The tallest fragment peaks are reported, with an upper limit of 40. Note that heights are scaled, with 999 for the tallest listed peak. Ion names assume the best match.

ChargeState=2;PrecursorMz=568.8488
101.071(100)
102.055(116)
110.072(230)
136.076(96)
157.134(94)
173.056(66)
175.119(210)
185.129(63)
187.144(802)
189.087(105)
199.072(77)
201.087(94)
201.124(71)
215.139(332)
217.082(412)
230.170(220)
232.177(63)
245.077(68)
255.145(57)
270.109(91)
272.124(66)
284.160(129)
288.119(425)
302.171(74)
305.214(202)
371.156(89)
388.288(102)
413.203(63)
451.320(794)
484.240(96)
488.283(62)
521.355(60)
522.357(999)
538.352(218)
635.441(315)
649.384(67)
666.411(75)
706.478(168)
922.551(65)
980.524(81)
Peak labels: y1+ +K(tmtpro) (451.320) | y2+ +A (522.357) | y3+ +I (635.441) | y4+ +A (706.478) | y6+ +SE (922.551) | b2+ +TL (215.139) | b3+ +S (302.171) | b3-H2O+ (284.160) | b4-H2O+ (413.203) | b5-H2O+ (484.240) | a2+ (187.144) | internal AI-CO (157.134) | internal AI (185.129) | internal SE-CO (189.087) | internal SE-H2O (199.072) | internal EA (201.087) | internal LS (201.124) | internal SE (217.082) | internal SEA-H2O (270.109) | internal SEA (288.119) | Imm-E (102.055) | cleaved tag (305.214)
Call: TLSEAIAK(tmtpro), very high
Chemical formula: C44[13C]7H90N10[15N]2O16
Calculated mass: 1135.6773 Da
Mass error: +5.0 ppm
Matched intensity: 74%
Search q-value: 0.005
Precursor neutral mass: 1135.683 Da
Order taken from the database: T1-L2

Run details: The sample comes from Arabidopsis thaliana. Recorded for this sample: material: seedlings; medium: MS solid medium. Protease for the digest: trypsin. Which instrument and fragmentation? Q Exactive HF and HCD.